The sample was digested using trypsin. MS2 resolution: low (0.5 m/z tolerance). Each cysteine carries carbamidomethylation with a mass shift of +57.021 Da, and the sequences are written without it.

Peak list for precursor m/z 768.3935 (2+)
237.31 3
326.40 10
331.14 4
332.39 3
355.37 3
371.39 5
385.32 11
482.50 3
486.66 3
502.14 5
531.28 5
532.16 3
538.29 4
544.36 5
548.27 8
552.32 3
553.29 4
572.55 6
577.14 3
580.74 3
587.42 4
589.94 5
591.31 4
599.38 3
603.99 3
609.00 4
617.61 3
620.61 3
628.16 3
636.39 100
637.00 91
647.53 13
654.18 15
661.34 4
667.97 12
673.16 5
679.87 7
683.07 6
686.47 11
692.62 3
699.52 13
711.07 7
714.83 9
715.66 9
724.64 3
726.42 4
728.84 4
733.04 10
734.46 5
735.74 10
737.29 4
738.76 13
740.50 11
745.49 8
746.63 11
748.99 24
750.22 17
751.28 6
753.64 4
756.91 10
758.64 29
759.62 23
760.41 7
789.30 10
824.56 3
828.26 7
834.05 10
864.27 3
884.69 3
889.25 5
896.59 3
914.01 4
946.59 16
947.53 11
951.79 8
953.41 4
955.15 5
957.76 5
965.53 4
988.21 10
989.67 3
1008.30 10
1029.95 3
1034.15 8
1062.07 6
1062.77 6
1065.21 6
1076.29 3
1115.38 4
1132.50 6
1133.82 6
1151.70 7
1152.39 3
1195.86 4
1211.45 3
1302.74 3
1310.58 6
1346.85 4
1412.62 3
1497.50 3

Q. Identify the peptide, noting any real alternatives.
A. YTPLDPDSVYPIR
Est. probability: 0.99

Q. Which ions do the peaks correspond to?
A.
237.31  a2+
385.32  y3+
548.27  y4+
636.39  y11++
647.53  y5+
734.46  y6+
946.59  y8+
947.53  y8+ isotope
1151.70  b10+